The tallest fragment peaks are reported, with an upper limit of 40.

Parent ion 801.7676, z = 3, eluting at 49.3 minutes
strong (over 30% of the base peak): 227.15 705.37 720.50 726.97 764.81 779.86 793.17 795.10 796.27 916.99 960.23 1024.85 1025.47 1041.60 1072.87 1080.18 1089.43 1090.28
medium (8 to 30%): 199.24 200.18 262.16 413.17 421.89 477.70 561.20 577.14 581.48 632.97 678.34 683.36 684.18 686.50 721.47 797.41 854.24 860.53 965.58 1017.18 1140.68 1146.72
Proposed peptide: ILEESLQHSIIVAQHTSEQIK
Confidence in the match: high, 99%
Modifications: none | Calculated mass: 2402.2805 Da | Protein: DivIVA family protein (Ccel_3443, B8I1U6) | Position in protein: 63-83 | Precursor neutral mass: 2402.281 Da
Explained peaks: 705.37 is y6, 421.89 is y7²⁺, 1041.60 is y9, 1140.68 is y10, 916.99 is y16²⁺, 960.23 is y17²⁺, 1024.85 is y18²⁺, 1089.43 is y19²⁺, 227.15 is b2, 1072.87 is b19²⁺, 199.24 is a2

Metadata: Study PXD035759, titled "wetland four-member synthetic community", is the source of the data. Sample details: organism: Ruminiclostridium cellulolyticum + Desulfovibrio vulgaris + Methanospirillum hungatei + Methanosaeta concilii; strain: H10 + Hildenborough + JF-1 + GP6; material: cells (quad-culture cell pellet); medium: modified VM medium with 10 g/L cellulose. The digestion used trypsin. Fragmentation was carried out by HCD, with LTQ Orbitrap Elite as the instrument. Fragment m/z values are accurate only to about 0.5.